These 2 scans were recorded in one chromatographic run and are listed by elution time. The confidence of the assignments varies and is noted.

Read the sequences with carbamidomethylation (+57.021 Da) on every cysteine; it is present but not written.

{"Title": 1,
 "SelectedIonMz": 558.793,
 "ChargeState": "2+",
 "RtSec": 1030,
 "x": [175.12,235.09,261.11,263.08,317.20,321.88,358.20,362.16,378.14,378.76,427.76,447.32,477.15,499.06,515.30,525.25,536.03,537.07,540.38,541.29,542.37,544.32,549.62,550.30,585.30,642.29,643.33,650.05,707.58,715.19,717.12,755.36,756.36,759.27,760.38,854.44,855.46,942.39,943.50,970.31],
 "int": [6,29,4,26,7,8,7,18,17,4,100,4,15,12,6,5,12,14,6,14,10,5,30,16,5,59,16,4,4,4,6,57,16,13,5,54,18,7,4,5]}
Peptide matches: no reliable match
Observed mass: 1115.571 Da

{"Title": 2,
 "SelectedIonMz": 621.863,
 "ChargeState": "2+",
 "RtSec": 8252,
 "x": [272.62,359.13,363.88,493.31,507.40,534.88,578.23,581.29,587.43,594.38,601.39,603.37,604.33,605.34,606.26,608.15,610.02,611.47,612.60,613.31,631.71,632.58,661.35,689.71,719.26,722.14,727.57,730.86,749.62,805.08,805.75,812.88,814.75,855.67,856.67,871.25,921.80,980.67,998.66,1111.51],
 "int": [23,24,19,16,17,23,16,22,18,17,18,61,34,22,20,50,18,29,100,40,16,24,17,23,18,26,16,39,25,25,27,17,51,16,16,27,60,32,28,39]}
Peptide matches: not identified
Observed mass: 1241.711 Da

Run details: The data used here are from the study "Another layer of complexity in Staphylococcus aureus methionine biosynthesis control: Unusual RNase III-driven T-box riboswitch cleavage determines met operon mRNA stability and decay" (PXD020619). Source organism: Staphylococcus aureus subsp. aureus str. Newman. Sample conditions: strain: Newman; material: cells; medium: chemically defined medium without methionine; treatment: methionine addition after methionine deprivation; dose: 10 mM methionine; time: 240 min after methionine addition; method: Orbitrap Elite, label-free. Cleaved with trypsin. Dissociation method: CID. Expect fragment mass errors of up to 0.5 m/z.